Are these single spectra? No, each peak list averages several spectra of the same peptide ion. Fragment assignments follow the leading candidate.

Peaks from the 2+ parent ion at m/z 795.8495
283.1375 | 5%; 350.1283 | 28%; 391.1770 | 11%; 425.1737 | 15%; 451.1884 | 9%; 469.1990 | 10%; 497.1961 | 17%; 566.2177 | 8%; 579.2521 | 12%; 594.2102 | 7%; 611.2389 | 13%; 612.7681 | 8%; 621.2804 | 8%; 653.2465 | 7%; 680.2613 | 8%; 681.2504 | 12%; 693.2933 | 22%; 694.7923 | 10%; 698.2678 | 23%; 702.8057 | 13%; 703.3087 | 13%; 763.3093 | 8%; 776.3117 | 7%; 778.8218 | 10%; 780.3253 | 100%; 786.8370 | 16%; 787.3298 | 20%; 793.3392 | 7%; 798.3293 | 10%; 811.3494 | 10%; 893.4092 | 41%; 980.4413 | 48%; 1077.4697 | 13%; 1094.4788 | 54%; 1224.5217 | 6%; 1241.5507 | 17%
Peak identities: 391.1770 (y3 +EDK), 579.2521 (y5 +ST), 693.2933 (y6 +N), 780.3253 (y7 +S), 893.4092 (y8 +I), 980.4413 (y9 +S), 1094.4788 (y10 +N), 1241.5507 (y11 +F), 621.2804 (y11²⁺), 702.8057 (y12²⁺ +Y), 350.1283 (b3 +ADY), 497.1961 (b4 +F), 611.2389 (b5 +N), 698.2678 (b6 +S), 811.3494 (b7 +I), 763.3093 (y7-NH3), 1224.5217 (y11-NH3), 612.7681 (y11-NH3²⁺), 594.2102 (b5-NH3), 680.2613 (b6-H2O), 681.2504 (b6-NH3), 793.3392 (b7-H2O), 469.1990 (a4), 786.8370 (precursor-H2O²⁺), 787.3298 (precursor-NH3²⁺), 425.1737 (internal YFN), 703.3087 (y12²⁺ isotope)
Interpretation: ADYFNSISNSTEDK
Conf.: high
Modifications: none; Formula: C67H99N17O28; Residues the ladder does not order: A1-D2, S10-T11, E12-K14

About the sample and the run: Sampled organism(s): Zea mays. Fragmentation type: CID.